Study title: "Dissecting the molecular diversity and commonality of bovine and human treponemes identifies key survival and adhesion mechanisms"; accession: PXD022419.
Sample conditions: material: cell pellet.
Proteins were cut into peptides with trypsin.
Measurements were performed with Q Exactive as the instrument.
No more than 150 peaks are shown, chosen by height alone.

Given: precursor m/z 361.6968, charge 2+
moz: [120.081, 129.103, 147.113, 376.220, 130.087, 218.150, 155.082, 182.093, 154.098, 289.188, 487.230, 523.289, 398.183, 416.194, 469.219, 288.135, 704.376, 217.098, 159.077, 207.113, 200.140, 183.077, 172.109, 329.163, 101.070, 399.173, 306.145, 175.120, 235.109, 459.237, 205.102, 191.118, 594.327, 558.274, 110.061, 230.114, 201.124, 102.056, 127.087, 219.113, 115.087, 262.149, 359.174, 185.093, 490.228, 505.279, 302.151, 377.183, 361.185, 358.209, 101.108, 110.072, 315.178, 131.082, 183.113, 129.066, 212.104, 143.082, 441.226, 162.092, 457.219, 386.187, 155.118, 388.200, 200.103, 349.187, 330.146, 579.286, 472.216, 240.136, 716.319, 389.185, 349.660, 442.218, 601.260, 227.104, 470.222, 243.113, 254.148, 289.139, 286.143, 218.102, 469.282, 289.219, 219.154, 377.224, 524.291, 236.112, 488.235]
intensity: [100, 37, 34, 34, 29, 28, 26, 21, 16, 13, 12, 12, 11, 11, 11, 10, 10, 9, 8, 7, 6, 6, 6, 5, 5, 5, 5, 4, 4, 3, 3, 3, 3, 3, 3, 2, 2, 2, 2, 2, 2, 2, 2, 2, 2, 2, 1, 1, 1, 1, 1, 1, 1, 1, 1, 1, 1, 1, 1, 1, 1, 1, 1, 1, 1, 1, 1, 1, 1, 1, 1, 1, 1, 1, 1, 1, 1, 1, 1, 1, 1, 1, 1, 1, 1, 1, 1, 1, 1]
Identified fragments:
y1: 147.11
y2: 218.15
y3: 289.19
y4: 376.22
y5: 523.29
y5++: 262.15
y6: 594.33
b2: 200.10
y1-H2O: 129.10
y1-NH3: 130.09
y2-H2O: 200.14
y2-NH3: 201.12
y4-H2O: 358.21
y5-H2O: 505.28
b2-H2O: 182.09
b2-NH3: 183.08
b3-H2O: 329.16
b3-NH3: 330.15
b4-H2O: 416.19
b5-H2O: 487.23
b6-H2O: 558.27
a1: 101.07
a2: 172.11
internal AA-CO: 115.09
internal SA-CO: 131.08
internal AA: 143.08
internal SA: 159.08
internal AF-CO: 191.12
internal FS-CO: 207.11
internal SAA-H2O: 212.10
internal FS-H2O: 217.10
internal AF: 219.11
internal SAA: 230.11
internal FS: 235.11
internal AFS-H2O: 288.14
internal AFS: 306.15
internal AFSA: 377.18
immonium K: 101.11
immonium F: 120.08
internal FS-H2O isotope: 218.10
y2 isotope: 219.15
internal FS isotope: 236.11
internal AFS-H2O isotope: 289.14
y4 isotope: 377.22
b5-H2O isotope: 488.24
y5 isotope: 524.29
Shortlist:
* QAFSAAK (prob. 0.99)
Cleavages seen: 6 of 6 | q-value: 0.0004 | Neutral mass: 721.379 Da